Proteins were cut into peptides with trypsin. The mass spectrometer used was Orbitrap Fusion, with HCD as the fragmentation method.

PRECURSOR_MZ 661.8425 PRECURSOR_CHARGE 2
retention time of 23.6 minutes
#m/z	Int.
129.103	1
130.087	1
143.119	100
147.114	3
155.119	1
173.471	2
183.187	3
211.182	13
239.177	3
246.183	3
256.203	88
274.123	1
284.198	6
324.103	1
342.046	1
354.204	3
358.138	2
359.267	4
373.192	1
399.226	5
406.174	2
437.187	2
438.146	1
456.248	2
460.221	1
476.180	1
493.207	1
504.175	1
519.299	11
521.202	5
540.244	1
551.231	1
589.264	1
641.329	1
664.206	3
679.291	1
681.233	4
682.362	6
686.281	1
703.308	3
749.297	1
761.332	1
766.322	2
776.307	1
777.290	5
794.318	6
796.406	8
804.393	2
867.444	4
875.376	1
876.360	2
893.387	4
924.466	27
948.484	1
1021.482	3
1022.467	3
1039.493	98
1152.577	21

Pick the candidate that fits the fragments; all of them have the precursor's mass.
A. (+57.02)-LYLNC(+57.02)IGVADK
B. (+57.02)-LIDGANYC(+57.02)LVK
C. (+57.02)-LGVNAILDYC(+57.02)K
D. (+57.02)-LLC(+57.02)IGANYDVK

B ((+57.02)-LIDGANYC(+57.02)LVK). Matched b and y ions: 2 for A, 15 for B, 2 for C and 5 for D.

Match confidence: probable, 85%
Labelled peaks: {"y1 +K": 147.114, "y2 +V": 246.183, "y3 +L": 359.267, "y4 +C(+57.02)": 519.299, "y5 +Y": 682.362, "y6 +N": 796.406, "y7 +A": 867.444, "y8 +G": 924.466, "y9 +D": 1039.493, "y10 +I": 1152.577, "b2 +(+57.02)-LI": 284.198, "b3 +D": 399.226, "b4 +G": 456.248, "b6 +AN": 641.329, "b7 +Y": 804.393, "y1-18": 129.103, "y1-17": 130.087, "y9-18": 1021.482, "y9-17": 1022.467, "a1": 143.119, "a2": 256.203, "internal-C(+57.02)L": 274.123, "internal-YC(+57.02)": 324.103, "internal-DGAN": 358.138, "internal-C(+57.02)LV": 373.192, "internal-GANY": 406.174, "internal-YC(+57.02)L": 437.187, "internal-NYC(+57.02)": 438.146, "internal-NYC(+57.02)L": 551.231}